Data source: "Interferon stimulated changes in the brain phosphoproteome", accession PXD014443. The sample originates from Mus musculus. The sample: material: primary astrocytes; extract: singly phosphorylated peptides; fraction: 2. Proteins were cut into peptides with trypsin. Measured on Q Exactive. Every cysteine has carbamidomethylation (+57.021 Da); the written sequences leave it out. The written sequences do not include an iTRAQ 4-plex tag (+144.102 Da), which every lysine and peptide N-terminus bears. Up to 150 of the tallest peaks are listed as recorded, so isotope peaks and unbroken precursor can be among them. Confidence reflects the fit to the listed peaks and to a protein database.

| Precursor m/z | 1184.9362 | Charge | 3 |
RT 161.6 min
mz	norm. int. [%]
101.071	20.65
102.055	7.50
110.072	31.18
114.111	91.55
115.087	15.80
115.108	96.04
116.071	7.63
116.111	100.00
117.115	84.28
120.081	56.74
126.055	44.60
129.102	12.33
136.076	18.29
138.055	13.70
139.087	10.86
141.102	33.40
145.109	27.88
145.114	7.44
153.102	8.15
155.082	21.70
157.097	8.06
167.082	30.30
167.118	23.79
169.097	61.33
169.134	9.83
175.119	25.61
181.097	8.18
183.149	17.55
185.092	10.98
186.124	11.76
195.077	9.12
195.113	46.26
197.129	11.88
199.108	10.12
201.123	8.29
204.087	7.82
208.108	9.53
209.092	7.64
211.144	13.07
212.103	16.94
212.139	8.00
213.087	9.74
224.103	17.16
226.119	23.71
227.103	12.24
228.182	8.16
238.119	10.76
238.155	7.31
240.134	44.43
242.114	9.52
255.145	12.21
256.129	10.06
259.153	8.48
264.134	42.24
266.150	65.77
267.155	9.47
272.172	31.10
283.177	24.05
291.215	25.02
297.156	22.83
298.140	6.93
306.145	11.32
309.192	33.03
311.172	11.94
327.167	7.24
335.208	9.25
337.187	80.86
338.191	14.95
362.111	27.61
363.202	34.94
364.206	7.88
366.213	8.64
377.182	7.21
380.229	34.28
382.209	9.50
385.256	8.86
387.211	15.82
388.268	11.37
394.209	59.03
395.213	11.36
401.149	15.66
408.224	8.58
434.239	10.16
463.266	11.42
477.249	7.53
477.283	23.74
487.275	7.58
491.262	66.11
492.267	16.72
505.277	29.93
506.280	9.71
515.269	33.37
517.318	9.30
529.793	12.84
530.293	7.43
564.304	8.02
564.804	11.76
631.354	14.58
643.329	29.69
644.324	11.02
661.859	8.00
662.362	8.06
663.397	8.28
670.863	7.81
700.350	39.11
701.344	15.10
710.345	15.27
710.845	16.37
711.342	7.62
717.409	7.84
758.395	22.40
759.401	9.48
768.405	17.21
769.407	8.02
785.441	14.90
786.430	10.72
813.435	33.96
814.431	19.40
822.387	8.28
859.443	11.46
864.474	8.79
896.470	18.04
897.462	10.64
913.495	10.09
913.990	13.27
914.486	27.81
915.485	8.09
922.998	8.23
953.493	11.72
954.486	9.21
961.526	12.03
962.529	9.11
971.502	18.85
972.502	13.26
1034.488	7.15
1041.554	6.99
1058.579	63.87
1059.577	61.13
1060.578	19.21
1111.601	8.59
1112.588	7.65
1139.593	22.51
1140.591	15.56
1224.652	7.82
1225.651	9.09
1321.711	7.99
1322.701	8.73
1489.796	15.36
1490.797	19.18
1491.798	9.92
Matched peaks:
m/z 101.071: imm(Q)
m/z 114.111: reporter ion
m/z 115.108: reporter ion
m/z 116.111: reporter ion
m/z 117.115: reporter ion
m/z 120.081: imm(F)
m/z 145.109: intact tag
m/z 175.119: y1
m/z 226.119: int. GPA
m/z 238.119: int. TGP-H2O
m/z 240.134: int. PAA
m/z 255.145: y2-NH3
m/z 256.129: int. TGP
m/z 259.153: b1
m/z 266.150: int. PAP
m/z 267.155: int. PAP M+1
m/z 272.172: y2
m/z 297.156: int. PAQ
m/z 311.172: int. AAPA
m/z 327.167: int. TGPA
m/z 337.187: int. PPAA
m/z 338.191: int. PPAA M+1
m/z 362.111: int. PPS(+79.97)
m/z 363.202: int. PAPP
m/z 364.206: int. PAPP M+1
m/z 385.256: y3
m/z 387.211: b2
m/z 394.209: int. PPAQ
m/z 395.213: int. PPAQ M+1
m/z 408.224: int. PAAPA
m/z 434.239: int. PPAAP
m/z 487.275: a3
m/z 491.262: int. PPPAQ
m/z 492.267: int. PPPAQ M+1
m/z 505.277: int. PPAAPA
m/z 506.280: int. PPAAPA M+1
m/z 515.269: b3
m/z 529.793: y9^2
m/z 530.293: y9^2 M+1
m/z 564.304: y10-H3PO4^2
m/z 643.329: b4
m/z 700.350: b5
m/z 701.344: y12-H2O^2
m/z 710.345: y12^2
m/z 710.845: y12^2 M+1
m/z 711.342: y12^2 M+2
m/z 717.409: y6
m/z 785.441: a6
m/z 813.435: b6
m/z 814.431: b6 M+1
m/z 864.474: y7
m/z 896.470: b7-H2O
m/z 897.462: b7-NH3
m/z 913.495: y18-H3PO4^2
m/z 913.990: y18-H3PO4^2 M+1
m/z 914.486: b7
m/z 915.485: b7 M+1
m/z 953.493: b8-H2O
m/z 961.526: y8
m/z 962.529: y8 M+1
m/z 971.502: b8
m/z 972.502: b8 M+1
m/z 1041.554: y9-NH3
m/z 1058.579: y9
m/z 1059.577: y9 M+1
m/z 1060.578: y9 M+2
m/z 1111.601: a10
m/z 1139.593: b10
m/z 1140.591: b10 M+1
m/z 1224.652: y11-H3PO4
m/z 1225.651: y11-H3PO4 M+1
m/z 1321.711: y12-H3PO4
m/z 1489.796: y14-H3PO4
m/z 1490.797: y14-H3PO4 M+1
m/z 1491.798: y14-H3PO4 M+2
Candidates: {"NQQQGLTGPAPPPAQPPAAPAPPS(+79.97)PPFGFQLPR": "confident, 99%"}
Mods: phosphorylation on S24
Precursor mass error: +0.9 ppm
Intensity explained: 63%
Bond coverage: 17 of 32
Source protein: mRNA decay activator protein ZFP36L2 (Zfp36l2, P23949)
Position in protein: 393-425
Organism: Mus musculus
Precursor neutral mass: 3551.787 Da